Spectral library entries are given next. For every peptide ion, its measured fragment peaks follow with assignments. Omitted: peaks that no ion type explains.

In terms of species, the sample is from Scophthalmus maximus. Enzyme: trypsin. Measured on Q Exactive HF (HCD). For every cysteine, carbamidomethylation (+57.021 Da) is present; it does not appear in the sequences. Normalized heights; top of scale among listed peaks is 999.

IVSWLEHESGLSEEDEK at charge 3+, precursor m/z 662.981
110.0713 <163> = Imm-H
129.1019 <213> = y1-H2O
130.0860 <59> = y1-NH3
147.1131 <170> = y1
159.0920 <83> = Imm-W
185.1649 <999> = a2
213.1595 <353> = b2
246.1239 <85> = int(SW-CO)
258.1450 <97> = y2-H2O
274.1205 <143> = int(SW)
276.1570 <170> = y2
391.1812 <50> = y3
516.2502 <74> = int(SWLE)
630.2748 <152> = y11²⁺
694.7980 <92> = y12²⁺
736.3018 <148> = y6
751.3384 <116> = y13²⁺
751.8346 <130> = y13²⁺+i
844.3918 <73> = y14²⁺
878.8944 <131> = y15-H2O²⁺
887.8948 <952> = y15²⁺
937.4319 <176> = y16²⁺
993.4376 <190> = y9
1122.4751 <130> = y10
1259.5383 <125> = y11
1260.5469 <142> = y11+i
1388.5922 <90> = y12
1501.6908 <62> = y13
Confidence: near certain, 99%

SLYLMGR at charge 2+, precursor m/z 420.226
112.0870 <17> = Imm-R-NH3
136.0757 <999> = Imm-Y
158.0927 <28> = y1-NH3
173.1285 <801> = a2
175.1187 <131> = y1
201.1235 <200> = b2
215.1143 <35> = y2-NH3
232.1405 <42> = y2
249.1598 <111> = int(LY-CO)
277.1558 <55> = int(LY)
346.1546 <31> = y3-NH3
363.1807 <221> = y3
476.2647 <329> = y4
639.3278 <863> = y5
Confidence: near certain, 98%

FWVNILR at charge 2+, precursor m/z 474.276
120.0808 <534> = Imm-F
159.0921 <102> = Imm-W
175.1168 <84> = y1
214.1191 <31> = int(VN)
228.1352 <18> = int(NI)
271.1760 <29> = y2-NH3
288.2041 <34> = y2
306.1598 <325> = a2
327.2031 <20> = int(VNI)
334.1555 <193> = b2
392.2280 <61> = y6-NH3²⁺
401.2913 <33> = y3
498.3009 <19> = y4-NH3
515.3303 <309> = y4
597.3763 <24> = y5-NH3
614.3981 <999> = y5
800.4768 <233> = y6
Confidence: near certain, 99%

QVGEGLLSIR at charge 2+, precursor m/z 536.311
158.0927 <132> = y1-NH3
175.1188 <884> = y1
200.1398 <468> = a2
228.1347 <148> = b2
288.2038 <196> = y2
375.2355 <219> = y3
527.3062 <999> = prec-H2O²⁺
658.4232 <518> = y6
844.4899 <916> = y8
Confidence: near certain, 99%

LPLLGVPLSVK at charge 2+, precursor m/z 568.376
129.1022 <281> = y1-H2O
130.0863 <181> = y1-NH3
147.1127 <395> = y1
171.1128 <759> = int(LG)
183.1492 <744> = a2
199.1802 <78> = int(LL-CO)
201.1236 <44> = int(LS)
211.1442 <922> = b2
227.1747 <47> = int(LL)
246.1820 <56> = y2
324.2281 <472> = b3
333.2129 <83> = y3
381.2504 <47> = int(PLLG)
409.3165 <75> = a4
437.3113 <93> = b4
480.3146 <89> = int(PLLGV)
511.8357 <813> = y10²⁺
543.3494 <602> = y5
565.4094 <43> = a6
593.4055 <66> = b6
642.4214 <99> = y6
699.4393 <965> = y7
812.5242 <999> = y8
925.6080 <560> = y9
Confidence: near certain, 99%

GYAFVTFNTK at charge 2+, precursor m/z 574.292
120.0807 <999> = Imm-F
129.1023 <227> = y1-H2O
136.0757 <486> = Imm-Y
147.1130 <223> = y1
193.0971 <702> = a2
221.0924 <449> = b2
292.1299 <381> = b3
610.3201 <419> = y5
709.3869 <441> = y6
856.4546 <276> = y7
927.4917 <271> = y8
Confidence: near certain, 99%